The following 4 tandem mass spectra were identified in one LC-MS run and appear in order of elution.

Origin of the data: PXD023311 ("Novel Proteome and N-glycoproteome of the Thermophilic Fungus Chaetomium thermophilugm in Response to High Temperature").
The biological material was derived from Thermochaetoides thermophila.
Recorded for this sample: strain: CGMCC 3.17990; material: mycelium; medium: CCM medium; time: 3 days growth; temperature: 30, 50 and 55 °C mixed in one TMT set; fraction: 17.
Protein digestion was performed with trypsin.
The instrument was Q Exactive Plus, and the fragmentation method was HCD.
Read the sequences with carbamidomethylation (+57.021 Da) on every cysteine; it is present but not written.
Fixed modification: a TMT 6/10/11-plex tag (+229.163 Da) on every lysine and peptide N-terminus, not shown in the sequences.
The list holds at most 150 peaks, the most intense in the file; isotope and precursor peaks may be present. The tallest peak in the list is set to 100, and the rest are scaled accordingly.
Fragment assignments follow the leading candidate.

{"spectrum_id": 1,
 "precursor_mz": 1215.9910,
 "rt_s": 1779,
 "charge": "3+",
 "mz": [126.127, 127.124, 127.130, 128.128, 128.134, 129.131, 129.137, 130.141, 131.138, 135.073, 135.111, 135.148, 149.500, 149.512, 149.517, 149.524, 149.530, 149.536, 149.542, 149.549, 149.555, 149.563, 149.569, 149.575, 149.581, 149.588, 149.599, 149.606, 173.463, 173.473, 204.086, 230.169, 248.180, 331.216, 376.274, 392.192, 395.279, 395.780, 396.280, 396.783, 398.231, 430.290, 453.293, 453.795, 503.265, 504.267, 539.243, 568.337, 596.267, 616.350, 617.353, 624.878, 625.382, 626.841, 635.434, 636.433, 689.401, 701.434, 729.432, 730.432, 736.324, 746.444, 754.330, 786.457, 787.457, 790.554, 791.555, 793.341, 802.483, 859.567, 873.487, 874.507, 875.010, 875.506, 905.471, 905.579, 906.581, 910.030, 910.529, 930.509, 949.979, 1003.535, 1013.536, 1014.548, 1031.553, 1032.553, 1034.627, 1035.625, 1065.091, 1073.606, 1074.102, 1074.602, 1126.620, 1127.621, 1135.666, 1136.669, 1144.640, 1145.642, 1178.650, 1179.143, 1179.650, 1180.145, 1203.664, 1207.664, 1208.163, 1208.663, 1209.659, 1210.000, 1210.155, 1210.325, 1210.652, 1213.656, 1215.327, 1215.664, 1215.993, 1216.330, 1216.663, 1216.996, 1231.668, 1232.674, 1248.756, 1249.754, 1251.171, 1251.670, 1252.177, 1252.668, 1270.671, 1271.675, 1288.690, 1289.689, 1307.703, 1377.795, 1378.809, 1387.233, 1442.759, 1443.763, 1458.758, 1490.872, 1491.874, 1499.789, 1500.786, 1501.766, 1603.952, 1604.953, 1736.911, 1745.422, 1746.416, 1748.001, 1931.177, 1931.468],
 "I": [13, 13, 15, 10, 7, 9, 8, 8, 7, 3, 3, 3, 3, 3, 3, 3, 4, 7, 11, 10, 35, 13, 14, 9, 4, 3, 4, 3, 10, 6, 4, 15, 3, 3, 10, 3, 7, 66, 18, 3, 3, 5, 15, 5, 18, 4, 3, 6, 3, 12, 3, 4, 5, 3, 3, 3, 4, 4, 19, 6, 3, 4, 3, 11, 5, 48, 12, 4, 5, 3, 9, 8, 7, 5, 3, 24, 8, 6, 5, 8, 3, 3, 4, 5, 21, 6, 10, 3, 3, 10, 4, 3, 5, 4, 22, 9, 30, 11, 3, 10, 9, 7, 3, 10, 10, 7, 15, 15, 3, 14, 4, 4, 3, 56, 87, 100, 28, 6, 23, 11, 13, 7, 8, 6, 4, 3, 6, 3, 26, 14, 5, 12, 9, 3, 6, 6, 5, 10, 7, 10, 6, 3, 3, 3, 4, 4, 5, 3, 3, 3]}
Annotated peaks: 126.127 tag reporter, 127.124 tag reporter, 127.130 tag reporter, 128.128 tag reporter, 128.134 tag reporter, 129.131 tag reporter, 129.137 tag reporter, 130.141 tag reporter, 131.138 tag reporter, 230.169 whole tag, 331.216 b1, 376.274 y1, 395.780 y3++, 396.280 y3++ M+1, 396.783 y3++ M+2, 453.293 y4++, 453.795 y4++ M+1, 503.265 b3, 504.267 b3 M+1, 539.243 int. PGGPTE, 568.337 y6++, 616.350 b4, 617.353 b4 M+1, 624.878 y7++, 625.382 y7++ M+1, 689.401 y8++, 701.434 a5, 729.432 b5, 730.432 b5 M+1, 786.457 b6, 787.457 b6 M+1, 790.554 y3, 791.555 y3 M+1, 802.483 y10++, 873.487 b7, 874.507 y12++, 875.010 y12++ M+1, 875.506 y12++ M+2, 905.579 y4, 906.581 y4 M+1, 910.030 y13++, 910.529 y13++ M+1, 930.509 b8, 1013.536 b9-H2O, 1014.548 b9-H2O M+1, 1031.553 b9, 1032.553 b9 M+1, 1034.627 y5, 1035.625 y5 M+1, 1065.091 y16-NH3++, 1073.606 y16++, 1074.102 y16++ M+1, 1074.602 y16++ M+2, 1126.620 b10-H2O, 1127.621 b10-H2O M+1, 1135.666 y6, 1136.669 y6 M+1, 1144.640 b10, 1145.642 b10 M+1, 1179.143 y19++, 1179.650 y19++ M+1, 1180.145 y19++ M+2, 1207.664 y20++, 1208.163 y20++ M+1, 1208.663 y20++ M+2, 1209.659 p-H2O+++, 1210.000 p-H2O+++ M+1, 1210.325 p-H2O+++ M+2, 1210.652 p-H2O+++ M+3, 1213.656 b11-H2O, 1215.664 p+++, 1215.993 p+++ M+1, 1216.330 p+++ M+2, 1216.663 p+++ M+3, 1231.668 b11, 1232.674 b11 M+1, 1248.756 y7, 1249.754 y7 M+1, 1251.171 y21++, 1251.670 y21++ M+1, 1252.177 y21++ M+2, 1270.671 b12-H2O, 1271.675 b12-H2O M+1, 1288.690 b12, 1289.689 b12 M+1, 1307.703 y22++, 1377.795 y8, 1378.809 y8 M+1, 1442.759 b14, 1443.763 b14 M+1, 1458.758 y26++, 1490.872 y9, 1491.874 y9 M+1, 1499.789 b15, 1500.786 b15 M+1, 1603.952 y10, 1604.953 y10 M+1, 1748.001 y12
Peptide candidates:
1) TGDLLGSGTISGPGGPTEAGSLLEITEN[+0.9840]GKK as its M+1 isotope	90%

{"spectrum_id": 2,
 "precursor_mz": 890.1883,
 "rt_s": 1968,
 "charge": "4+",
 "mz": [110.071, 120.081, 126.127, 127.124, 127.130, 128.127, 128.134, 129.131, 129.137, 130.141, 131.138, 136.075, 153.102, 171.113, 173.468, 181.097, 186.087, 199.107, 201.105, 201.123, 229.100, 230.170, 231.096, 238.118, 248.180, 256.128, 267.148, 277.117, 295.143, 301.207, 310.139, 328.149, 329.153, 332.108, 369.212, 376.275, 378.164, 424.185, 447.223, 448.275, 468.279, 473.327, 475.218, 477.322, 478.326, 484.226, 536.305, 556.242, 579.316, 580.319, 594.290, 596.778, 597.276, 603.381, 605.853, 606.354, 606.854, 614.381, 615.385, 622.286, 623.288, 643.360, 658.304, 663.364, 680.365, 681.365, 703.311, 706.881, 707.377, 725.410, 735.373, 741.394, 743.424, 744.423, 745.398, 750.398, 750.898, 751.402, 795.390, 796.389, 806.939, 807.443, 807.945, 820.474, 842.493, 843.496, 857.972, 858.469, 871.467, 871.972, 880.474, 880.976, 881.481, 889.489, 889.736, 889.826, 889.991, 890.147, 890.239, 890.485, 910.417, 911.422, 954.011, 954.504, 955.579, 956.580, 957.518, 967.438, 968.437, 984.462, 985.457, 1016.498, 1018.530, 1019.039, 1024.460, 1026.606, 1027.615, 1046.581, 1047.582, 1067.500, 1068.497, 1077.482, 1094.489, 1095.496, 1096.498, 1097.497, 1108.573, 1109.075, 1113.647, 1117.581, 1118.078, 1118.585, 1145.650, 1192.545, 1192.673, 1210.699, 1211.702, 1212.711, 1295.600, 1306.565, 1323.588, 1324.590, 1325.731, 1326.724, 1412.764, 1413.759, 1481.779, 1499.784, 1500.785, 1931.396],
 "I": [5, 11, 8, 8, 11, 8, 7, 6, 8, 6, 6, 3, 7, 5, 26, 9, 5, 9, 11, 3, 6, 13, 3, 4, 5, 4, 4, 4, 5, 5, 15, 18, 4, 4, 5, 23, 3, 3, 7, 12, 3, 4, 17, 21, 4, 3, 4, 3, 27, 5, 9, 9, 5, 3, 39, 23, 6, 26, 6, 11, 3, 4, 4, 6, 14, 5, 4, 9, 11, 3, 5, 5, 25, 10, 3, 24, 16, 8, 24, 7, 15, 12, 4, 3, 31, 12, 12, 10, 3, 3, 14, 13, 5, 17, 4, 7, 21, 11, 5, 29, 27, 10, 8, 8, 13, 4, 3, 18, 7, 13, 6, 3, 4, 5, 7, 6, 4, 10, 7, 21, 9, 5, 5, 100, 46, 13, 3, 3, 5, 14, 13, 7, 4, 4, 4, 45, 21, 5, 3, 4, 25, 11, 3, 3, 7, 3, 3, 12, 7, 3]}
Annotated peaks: 110.071 immonium H, 120.081 immonium F, 126.127 tag reporter, 127.124 tag reporter, 127.130 tag reporter, 128.127 tag reporter, 128.134 tag reporter, 129.131 tag reporter, 129.137 tag reporter, 130.141 tag reporter, 131.138 tag reporter, 171.113 int. PT-CO, 181.097 int. PT-H2O, 186.087 int. GQ, 199.107 int. PT, 201.105 int. PM-CO, 201.123 int. LS, 229.100 int. PM, 230.170 whole tag, 231.096 int. TE, 238.118 int. PSA-H2O, 256.128 int. PSA, 267.148 int. FF-CO, 277.117 int. EF, 295.143 int. FF, 301.207 b1, 310.139 int. PTE-H2O, 328.149 int. PTE, 329.153 int. PTE M+1, 332.108 int. TDD, 369.212 int. PSAI, 376.275 y1, 378.164 int. TEF, 424.185 int. EFF, 448.275 b2, 468.279 int. PSAIV, 475.218 int. PTEF, 477.322 y2, 478.326 y2 M+1, 556.242 int. PMPTE, 579.316 b3, 580.319 b3 M+1, 605.853 y9++, 606.354 y9++ M+1, 606.854 y9++ M+2, 614.381 y3, 615.385 y3 M+1, 622.286 int. PTEFF, 623.288 int. PTEFF M+1, 663.364 y10++, 680.365 b4, 681.365 b4 M+1, 703.311 int. PMPTEF, 706.881 y11++, 707.377 y11++ M+1, 725.410 y4-H2O, 735.373 int. PTEFFL, 741.394 y12-H2O++, 743.424 y4, 744.423 y4 M+1, 750.398 y12++, 750.898 y12++ M+1, 751.402 y12++ M+2, 795.390 b5, 796.389 b5 M+1, 806.939 y13++, 807.443 y13++ M+1, 807.945 y13++ M+2, 842.493 y5, 843.496 y5 M+1, 871.467 y14-H2O++, 871.972 y14-H2O++ M+1, 880.474 y14++, 880.976 y14++ M+1, 881.481 y14++ M+2, 910.417 b6, 911.422 b6 M+1, 954.011 y15++, 954.504 y15++ M+1, 955.579 y6, 956.580 y6 M+1, 967.438 b7, 968.437 b7 M+1, 1018.530 y16++, 1019.039 y16++ M+1, 1026.606 y7, 1027.615 y7 M+1, 1067.500 a8, 1068.497 a8 M+1, 1077.482 b8-H2O, 1095.496 b8, 1096.498 b8 M+1, 1097.497 b8 M+2, 1108.573 y18-H2O++, 1109.075 y18-H2O++ M+1, 1113.647 y8, 1117.581 y18++, 1118.078 y18++ M+1, 1118.585 y18++ M+2, 1192.545 b9, 1210.699 y9, 1211.702 y9 M+1, 1212.711 y9 M+2, 1295.600 a10, 1306.565 b10-NH3, 1323.588 b10, 1324.590 b10 M+1, 1325.731 y10, 1326.724 y10 M+1, 1412.764 y11, 1413.759 y11 M+1, 1481.779 y12-H2O, 1499.784 y12, 1500.785 y12 M+1
Peptide candidates:
1) AFMTDDGQPMPTEFFLSSDPSAIVEHTK as its M+1 isotope	99%

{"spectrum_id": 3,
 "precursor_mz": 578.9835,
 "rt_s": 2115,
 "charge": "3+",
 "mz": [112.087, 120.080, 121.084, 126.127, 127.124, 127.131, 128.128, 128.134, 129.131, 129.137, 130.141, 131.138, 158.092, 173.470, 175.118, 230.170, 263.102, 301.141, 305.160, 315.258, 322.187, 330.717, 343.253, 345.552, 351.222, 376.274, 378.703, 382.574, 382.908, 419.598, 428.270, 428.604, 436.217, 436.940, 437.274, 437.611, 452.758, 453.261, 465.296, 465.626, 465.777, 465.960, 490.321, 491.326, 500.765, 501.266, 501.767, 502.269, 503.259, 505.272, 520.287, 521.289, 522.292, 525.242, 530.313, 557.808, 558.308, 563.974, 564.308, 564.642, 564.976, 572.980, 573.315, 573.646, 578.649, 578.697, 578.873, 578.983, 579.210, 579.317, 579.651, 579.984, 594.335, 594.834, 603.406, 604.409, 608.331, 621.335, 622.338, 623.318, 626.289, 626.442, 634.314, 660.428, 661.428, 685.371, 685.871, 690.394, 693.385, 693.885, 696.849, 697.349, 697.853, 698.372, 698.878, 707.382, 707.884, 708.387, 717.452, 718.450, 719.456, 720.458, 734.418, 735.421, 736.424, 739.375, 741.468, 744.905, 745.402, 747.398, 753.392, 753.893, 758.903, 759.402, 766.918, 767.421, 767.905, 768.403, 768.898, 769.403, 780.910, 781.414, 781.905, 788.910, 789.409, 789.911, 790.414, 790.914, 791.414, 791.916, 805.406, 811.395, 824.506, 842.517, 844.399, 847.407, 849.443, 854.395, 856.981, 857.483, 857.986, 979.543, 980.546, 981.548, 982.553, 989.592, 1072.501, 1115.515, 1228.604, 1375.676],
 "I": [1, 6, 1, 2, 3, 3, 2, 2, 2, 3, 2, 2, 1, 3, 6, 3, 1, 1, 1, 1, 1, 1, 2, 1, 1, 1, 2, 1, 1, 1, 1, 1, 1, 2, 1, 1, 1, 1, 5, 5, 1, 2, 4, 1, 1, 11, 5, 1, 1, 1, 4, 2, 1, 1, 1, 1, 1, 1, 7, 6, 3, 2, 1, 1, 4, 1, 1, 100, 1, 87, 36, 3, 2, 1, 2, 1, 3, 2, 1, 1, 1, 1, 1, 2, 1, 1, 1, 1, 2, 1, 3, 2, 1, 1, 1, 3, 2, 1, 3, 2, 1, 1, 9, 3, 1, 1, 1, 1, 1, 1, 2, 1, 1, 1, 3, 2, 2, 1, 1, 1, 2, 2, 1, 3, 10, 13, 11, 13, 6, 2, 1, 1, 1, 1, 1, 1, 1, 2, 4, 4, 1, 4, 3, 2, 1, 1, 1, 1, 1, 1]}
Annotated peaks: 112.087 immonium R-NH3, 120.080 immonium F, 121.084 immonium F M+1, 126.127 tag reporter, 127.124 tag reporter, 127.131 tag reporter, 128.128 tag reporter, 128.134 tag reporter, 129.131 tag reporter, 129.137 tag reporter, 130.141 tag reporter, 131.138 tag reporter, 158.092 y1-NH3, 175.118 y1, 230.170 whole tag, 305.160 y2-NH3, 315.258 a1, 322.187 y2, 343.253 b1, 436.217 y7++, 490.321 b2, 491.326 b2 M+1, 503.259 y4-NH3, 520.287 y4, 521.289 y4 M+1, 522.292 y4 M+2, 572.980 p-H2O+++, 573.315 p-H2O+++ M+1, 573.646 p-H2O+++ M+2, 578.983 p+++, 579.317 p+++ M+1, 579.651 p+++ M+2, 579.984 p+++ M+3, 603.406 b3, 604.409 b3 M+1, 621.335 y5, 622.338 y5 M+1, 623.318 y11++, 660.428 b4, 661.428 b4 M+1, 696.849 y12++, 697.349 y12++ M+1, 697.853 y12++ M+2, 717.452 b5, 718.450 b5 M+1, 719.456 b5 M+2, 720.458 b5 M+3, 734.418 y6, 735.421 y6 M+1, 736.424 y6 M+2, 854.395 y7-NH3, 1115.515 y10-NH3, 1228.604 y11-NH3, 1375.676 y12-NH3
Peptide candidates:
1) LFLGGFDLTPTFR with a sodium ion in place of a proton (+21.982 Da); the site is not settled	90%

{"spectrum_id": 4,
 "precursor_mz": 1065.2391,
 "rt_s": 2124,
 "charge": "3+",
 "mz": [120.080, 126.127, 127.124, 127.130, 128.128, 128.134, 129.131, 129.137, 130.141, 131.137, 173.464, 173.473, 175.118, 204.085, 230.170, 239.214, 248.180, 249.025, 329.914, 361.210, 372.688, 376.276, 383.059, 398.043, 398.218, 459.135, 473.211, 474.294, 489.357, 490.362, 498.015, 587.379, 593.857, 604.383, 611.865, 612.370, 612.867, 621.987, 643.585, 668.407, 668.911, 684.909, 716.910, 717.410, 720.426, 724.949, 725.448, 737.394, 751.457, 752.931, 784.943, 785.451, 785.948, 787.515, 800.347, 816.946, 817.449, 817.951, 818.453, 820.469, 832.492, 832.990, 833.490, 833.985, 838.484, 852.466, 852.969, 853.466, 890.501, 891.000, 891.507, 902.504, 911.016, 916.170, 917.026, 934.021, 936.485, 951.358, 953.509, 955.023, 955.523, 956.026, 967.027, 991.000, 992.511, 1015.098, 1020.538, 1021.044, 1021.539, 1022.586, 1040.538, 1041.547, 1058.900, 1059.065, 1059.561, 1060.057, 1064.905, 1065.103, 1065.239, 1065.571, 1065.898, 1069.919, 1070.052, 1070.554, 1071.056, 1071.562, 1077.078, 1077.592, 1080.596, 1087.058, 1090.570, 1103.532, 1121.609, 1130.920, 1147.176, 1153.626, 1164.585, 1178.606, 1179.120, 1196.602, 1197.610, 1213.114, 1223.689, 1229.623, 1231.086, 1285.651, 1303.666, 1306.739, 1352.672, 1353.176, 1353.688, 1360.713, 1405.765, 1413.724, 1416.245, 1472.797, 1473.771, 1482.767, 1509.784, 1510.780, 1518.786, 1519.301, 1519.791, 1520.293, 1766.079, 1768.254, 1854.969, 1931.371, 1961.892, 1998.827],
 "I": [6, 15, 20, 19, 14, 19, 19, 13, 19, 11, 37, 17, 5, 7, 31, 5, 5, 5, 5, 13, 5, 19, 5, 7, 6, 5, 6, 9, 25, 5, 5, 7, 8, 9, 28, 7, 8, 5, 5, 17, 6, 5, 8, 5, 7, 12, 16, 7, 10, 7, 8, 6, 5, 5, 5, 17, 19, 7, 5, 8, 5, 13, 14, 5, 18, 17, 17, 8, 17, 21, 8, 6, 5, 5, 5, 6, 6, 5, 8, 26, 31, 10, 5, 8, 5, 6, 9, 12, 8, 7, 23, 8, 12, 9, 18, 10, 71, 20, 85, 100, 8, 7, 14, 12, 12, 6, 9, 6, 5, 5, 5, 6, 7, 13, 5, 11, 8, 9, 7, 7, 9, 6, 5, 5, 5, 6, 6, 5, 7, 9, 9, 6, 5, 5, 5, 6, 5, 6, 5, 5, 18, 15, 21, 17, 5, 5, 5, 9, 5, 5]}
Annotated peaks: 120.080 immonium F, 126.127 tag reporter, 127.124 tag reporter, 127.130 tag reporter, 128.128 tag reporter, 128.134 tag reporter, 129.131 tag reporter, 129.137 tag reporter, 130.141 tag reporter, 131.137 tag reporter, 230.170 whole tag, 361.210 b1, 376.276 y1, 474.294 b2, 489.357 y2, 490.362 y2 M+1, 587.379 b3, 604.383 y3, 611.865 b6++, 612.370 b6++ M+1, 612.867 b6++ M+2, 668.407 b7++, 668.911 b7++ M+1, 724.949 b8++, 725.448 b8++ M+1, 751.457 y4, 820.469 y5-H2O, 832.990 b10++, 833.490 b10++ M+1, 833.985 b10++ M+2, 838.484 y5, 890.501 b11++, 891.000 b11++ M+1, 891.507 b11++ M+2, 936.485 y6-NH3, 953.509 y6, 955.023 b12++, 955.523 b12++ M+1, 956.026 b12++ M+2, 1020.538 b13++, 1021.044 b13++ M+1, 1021.539 b13++ M+2, 1040.538 y7, 1041.547 y7 M+1, 1058.900 p-H2O+++, 1064.905 p+++, 1065.239 p+++ M+1, 1065.571 p+++ M+2, 1065.898 p+++ M+3, 1077.078 b14++, 1153.626 y8, 1213.114 b17-NH3++, 1303.666 y18++, 1352.672 b19++, 1353.176 b19++ M+1, 1353.688 b19++ M+2, 1413.724 y10
Peptide candidates:
1) MIIYKDIITDDEMISDSFDLK as its M+1 isotope	99%